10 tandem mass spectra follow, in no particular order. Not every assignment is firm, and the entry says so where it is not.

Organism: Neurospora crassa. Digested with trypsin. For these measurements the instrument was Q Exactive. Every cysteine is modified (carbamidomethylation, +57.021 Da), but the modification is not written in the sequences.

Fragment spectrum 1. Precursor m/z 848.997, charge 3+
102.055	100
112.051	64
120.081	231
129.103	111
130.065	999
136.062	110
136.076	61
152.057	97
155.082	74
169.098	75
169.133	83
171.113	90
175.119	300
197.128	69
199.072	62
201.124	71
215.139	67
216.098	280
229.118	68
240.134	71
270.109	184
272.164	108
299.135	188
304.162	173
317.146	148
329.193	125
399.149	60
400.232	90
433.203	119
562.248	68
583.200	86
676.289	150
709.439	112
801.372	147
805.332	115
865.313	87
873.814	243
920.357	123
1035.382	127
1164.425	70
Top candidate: TNTLGLTPGDES(ph)DEDDENEEER
Assignment confidence: moderate
Alternative assignments: TNTLGLT(ph)PGDESDEDDENEEER, very weak
Localization is not certain.
Ions assigned, taking the likeliest candidate:
102.06: E immonium
175.12: y1
199.07: b2-NH3
216.10: b2
270.11: int(PGD)
299.14: b3-H2O
304.16: y2
317.15: b3
399.15: int(PGDE)
433.20: y3
562.25: y4
676.29: y5
805.33: y6
873.81: y15-H3PO4(2+)
920.36: y7
1035.38: y8
1164.43: y9

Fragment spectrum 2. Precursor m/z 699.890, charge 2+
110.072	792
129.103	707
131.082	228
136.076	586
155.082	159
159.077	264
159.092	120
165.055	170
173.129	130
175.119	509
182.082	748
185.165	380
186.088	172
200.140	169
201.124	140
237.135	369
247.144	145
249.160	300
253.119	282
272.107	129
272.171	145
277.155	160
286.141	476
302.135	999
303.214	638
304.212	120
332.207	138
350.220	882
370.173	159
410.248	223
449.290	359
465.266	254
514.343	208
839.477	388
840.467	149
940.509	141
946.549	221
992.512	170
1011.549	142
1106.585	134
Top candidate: LVHVKPSANISAY
Assignment confidence: strong
Modified residues: none
Monoisotopic mass: 1397.7667 Da
Order not shown by the fragments: L1-H3, K5-N9, I10-S11
Ions assigned:
110.07: H immonium
136.08: Y immonium
182.08: y1
185.17: a2
253.12: y2
332.21: b3-H2O
350.22: b3
370.17: int(PSAN)
449.29: b4
465.27: b9-NH3(2+)
946.55: b9

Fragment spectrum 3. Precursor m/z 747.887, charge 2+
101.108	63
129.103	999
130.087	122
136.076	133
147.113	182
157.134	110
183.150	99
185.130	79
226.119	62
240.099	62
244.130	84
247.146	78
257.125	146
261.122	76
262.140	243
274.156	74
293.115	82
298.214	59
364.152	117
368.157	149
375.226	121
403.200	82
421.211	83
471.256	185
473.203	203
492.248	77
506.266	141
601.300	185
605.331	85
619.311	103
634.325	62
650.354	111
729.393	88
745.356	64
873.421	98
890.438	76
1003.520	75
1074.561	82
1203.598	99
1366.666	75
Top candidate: KYEAIQQQMLDK
Assignment confidence: very strong
Modified residues: none
Monoisotopic mass: 1493.7548 Da
Order not shown by the fragments: none
Ions assigned:
101.11: a1
129.10: y1-H2O
130.09: y1-NH3
136.08: Y immonium
147.11: y1
157.13: int(AI-CO)
185.13: int(AI)
244.13: y2-H2O
257.13: int(QQ)
262.14: y2
274.16: b2-H2O
293.12: int(YE)
364.15: int(YEA)
375.23: y3
403.20: b3-H2O
421.21: b3
492.25: b4
506.27: y4
605.33: b5
634.33: y5
745.36: y6-NH3
873.42: y7-NH3
890.44: y7
1003.52: y8
1074.56: y9
1203.60: y10
1366.67: y11

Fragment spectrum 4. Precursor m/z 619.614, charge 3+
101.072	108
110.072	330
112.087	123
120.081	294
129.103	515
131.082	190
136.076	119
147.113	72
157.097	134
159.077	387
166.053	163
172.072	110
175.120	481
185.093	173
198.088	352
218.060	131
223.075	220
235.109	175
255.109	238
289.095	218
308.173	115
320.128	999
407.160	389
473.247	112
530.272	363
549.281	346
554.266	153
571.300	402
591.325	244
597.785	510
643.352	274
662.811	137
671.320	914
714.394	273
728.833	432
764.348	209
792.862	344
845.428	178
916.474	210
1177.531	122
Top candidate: TGNGADFSSNSGGRPYNR
Assignment confidence: very strong
Modified residues: none
Monoisotopic mass: 1855.8198 Da
Order not shown by the fragments: T1-G2, S9-R14, P15-N17
Ions assigned:
112.09: R-NH3 immonium
120.08: F immonium
131.08: a2
136.08: Y immonium
159.08: b2
172.07: int(GN)
175.12: y1
235.11: int(FS)
255.11: b3-H2O
549.28: y4
554.27: y10(2+)
597.79: y11(2+)
662.81: y12-NH3(2+)
671.32: y12(2+)
728.83: y13(2+)
764.35: y14(2+)
792.86: y15(2+)
1177.53: y11-NH3

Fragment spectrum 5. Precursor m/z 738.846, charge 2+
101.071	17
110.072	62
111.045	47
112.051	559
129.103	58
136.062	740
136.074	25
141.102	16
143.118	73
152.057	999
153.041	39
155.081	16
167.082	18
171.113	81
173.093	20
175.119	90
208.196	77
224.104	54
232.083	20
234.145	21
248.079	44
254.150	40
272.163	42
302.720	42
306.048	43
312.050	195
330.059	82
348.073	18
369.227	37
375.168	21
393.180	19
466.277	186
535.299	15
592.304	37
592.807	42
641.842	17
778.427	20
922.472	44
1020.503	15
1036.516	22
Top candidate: AVTANGSGSVS(ph)PPPR
Assignment confidence: strong
Alternative assignments: AVTANGSGS(ph)VSPPPR, very weak
Localization is not certain.
Modified residues: phosphorylation on S11
Monoisotopic mass: 1475.6770 Da
Order not shown by the fragments: A1-V2, A4-S11
Ions assigned, taking the likeliest candidate:
143.12: a2
171.11: b2
175.12: y1
254.15: b3-H2O
272.16: b3
369.23: y3
466.28: y4
535.30: y5-H3PO4
778.43: y8-H3PO4
922.47: y10-H3PO4
1036.52: y11-H3PO4

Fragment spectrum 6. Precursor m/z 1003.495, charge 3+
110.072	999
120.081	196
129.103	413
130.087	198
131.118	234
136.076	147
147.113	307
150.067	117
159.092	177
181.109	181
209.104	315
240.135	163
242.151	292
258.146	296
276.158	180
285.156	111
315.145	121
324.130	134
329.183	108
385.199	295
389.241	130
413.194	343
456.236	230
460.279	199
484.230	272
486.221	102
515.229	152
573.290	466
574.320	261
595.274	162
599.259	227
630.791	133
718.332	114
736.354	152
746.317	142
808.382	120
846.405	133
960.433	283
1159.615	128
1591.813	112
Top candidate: LQSYADLKEPYSAVEQILSHYPEAEK
Assignment confidence: strong
Modified residues: none
Monoisotopic mass: 3007.4815 Da
Order not shown by the fragments: L1-Q2, Y4-H20, P22-A24
Ions assigned:
110.07: H immonium
129.10: y1-H2O
130.09: y1-NH3
136.08: Y immonium
147.11: y1
242.15: b2
258.15: y2-H2O
276.16: y2
329.18: b3
573.29: y5
736.35: y6

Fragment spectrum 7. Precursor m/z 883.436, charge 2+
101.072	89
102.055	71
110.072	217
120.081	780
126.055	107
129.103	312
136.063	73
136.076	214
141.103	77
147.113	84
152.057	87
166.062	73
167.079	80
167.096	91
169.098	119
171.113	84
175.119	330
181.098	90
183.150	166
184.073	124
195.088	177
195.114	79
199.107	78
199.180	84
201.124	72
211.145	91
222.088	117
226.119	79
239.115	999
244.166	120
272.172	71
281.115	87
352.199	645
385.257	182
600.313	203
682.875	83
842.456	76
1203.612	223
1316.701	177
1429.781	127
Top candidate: THLLGSNSQYS(ph)LPLR
Assignment confidence: very weak
Alternative assignments: THLLGSNS(ph)QYSLPLR, very weak; THLLGS(ph)NSQYSLPLR, very weak
Localization is not certain.
Ions assigned, taking the likeliest candidate:
101.07: Q immonium
110.07: H immonium
136.08: Y immonium
171.11: int(LG)
175.12: y1
183.15: int(LP-CO)
211.15: int(LP)
239.12: b2
352.20: b3
385.26: y3
1203.61: y11-H3PO4
1316.70: y12-H3PO4
1429.78: y13-H3PO4

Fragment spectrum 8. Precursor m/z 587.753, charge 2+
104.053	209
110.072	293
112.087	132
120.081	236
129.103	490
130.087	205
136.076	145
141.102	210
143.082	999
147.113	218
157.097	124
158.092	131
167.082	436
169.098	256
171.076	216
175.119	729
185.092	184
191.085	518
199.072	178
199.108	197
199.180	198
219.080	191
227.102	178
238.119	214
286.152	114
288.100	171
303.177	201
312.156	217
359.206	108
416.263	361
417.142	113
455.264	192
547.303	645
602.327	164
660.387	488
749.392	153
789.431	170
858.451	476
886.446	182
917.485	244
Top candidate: SMS(ph)ELMLQR
Assignment confidence: very strong
Modified residues: phosphorylation on S3
Monoisotopic mass: 1173.4923 Da
Order not shown by the fragments: S1-M2
Ions assigned:
104.05: M immonium
112.09: R-NH3 immonium
158.09: y1-NH3
175.12: y1
191.09: a2
219.08: b2
286.15: y2-NH3
288.10: b3-H3PO4
303.18: y2
416.26: y3
417.14: b4-H3PO4
547.30: y4
660.39: y5
789.43: y6
858.45: y7-H3PO4

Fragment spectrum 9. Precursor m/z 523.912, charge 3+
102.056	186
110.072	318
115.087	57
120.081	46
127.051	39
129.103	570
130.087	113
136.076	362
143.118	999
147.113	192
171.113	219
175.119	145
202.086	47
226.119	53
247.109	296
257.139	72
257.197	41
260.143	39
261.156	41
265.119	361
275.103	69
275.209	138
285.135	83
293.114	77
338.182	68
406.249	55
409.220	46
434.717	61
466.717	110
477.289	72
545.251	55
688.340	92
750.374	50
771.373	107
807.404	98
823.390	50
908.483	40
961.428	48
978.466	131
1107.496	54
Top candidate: GIEYEGNGGSEAMKK
Assignment confidence: very strong
Modified residues: none
Monoisotopic mass: 1568.7141 Da
Order not shown by the fragments: G1-I2, E3-Y4, G6-N7, G9-E11
Ions assigned:
102.06: E immonium
129.10: y1-H2O
130.09: y1-NH3
136.08: Y immonium
143.12: a2
147.11: y1
171.11: b2
257.20: y2-H2O
260.14: int(MK)
265.12: int(EY-CO)
275.10: int(EY-H2O)
275.21: y2
293.11: int(EY)
338.18: y6-H2O(2+)
406.25: y3
477.29: y4
545.25: y11-H2O(2+)
750.37: y7
807.40: y8
961.43: y10-NH3
978.47: y10
1107.50: y11

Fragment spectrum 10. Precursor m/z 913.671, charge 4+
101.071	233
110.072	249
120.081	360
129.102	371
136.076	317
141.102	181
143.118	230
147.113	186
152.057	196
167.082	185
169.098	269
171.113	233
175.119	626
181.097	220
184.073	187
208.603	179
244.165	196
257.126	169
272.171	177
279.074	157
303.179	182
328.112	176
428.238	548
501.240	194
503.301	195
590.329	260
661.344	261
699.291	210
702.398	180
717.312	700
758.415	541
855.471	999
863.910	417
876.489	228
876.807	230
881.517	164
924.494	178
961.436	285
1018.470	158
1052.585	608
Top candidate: QRTDTDPFGPDDSLTGSAILGGAQDNS(ph)PPASSLQR
Assignment confidence: moderate
Alternative assignments: QRTDTDPFGPDDS(ph)LTGSAILGGAQDNSPPASSLQR, very weak
Localization is not certain.
Ions assigned, taking the likeliest candidate:
101.07: a1
120.08: F immonium
141.10: int(PA-CO)
143.12: int(LG-CO)
169.10: int(PA)
171.11: int(LG)
175.12: y1
257.13: int(GAQ)
303.18: y2
328.11: int(PDD)
428.24: y8(2+)
501.24: b4
503.30: y4
590.33: y5
717.31: b6
758.42: y7
855.47: y8
924.49: y9-H3PO4
961.44: b8
1018.47: b9